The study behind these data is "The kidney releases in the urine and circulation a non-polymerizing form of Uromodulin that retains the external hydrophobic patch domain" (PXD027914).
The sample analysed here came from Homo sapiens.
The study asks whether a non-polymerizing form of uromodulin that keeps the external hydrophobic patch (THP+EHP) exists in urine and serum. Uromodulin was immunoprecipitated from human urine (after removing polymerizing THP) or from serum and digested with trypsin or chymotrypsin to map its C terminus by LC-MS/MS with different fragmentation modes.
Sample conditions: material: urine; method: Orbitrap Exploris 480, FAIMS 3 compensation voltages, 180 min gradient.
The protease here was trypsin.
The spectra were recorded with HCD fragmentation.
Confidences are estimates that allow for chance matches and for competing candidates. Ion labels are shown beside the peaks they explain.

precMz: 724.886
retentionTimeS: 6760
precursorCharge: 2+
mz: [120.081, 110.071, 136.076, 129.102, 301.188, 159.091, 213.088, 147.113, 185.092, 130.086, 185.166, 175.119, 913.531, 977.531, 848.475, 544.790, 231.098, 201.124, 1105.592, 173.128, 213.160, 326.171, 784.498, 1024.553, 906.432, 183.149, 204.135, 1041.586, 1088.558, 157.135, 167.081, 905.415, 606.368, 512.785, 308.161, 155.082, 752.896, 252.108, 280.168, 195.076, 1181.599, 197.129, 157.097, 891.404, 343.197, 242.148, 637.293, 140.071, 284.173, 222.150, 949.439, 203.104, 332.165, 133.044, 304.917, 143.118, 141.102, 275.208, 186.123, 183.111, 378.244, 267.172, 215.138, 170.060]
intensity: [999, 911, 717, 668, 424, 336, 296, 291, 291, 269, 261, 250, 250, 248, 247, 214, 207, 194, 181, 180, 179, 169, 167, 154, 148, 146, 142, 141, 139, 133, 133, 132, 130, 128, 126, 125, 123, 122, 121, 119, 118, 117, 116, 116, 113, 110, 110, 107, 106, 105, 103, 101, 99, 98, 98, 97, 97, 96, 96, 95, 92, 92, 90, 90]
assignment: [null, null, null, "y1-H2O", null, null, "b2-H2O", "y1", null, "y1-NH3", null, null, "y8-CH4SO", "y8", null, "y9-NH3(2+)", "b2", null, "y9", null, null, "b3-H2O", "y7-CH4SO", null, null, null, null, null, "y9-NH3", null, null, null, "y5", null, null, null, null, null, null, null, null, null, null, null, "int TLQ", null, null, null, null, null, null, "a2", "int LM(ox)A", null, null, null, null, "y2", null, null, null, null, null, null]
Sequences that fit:
- ETLQEELM(ox)ALKK: 99%
Mods: oxidation on M8
Monoisotopic mass: 1447.7592 Da
Intensity explained: 29%
Cleavages seen: 6 of 11
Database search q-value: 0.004
Termini: one end was not made by the enzyme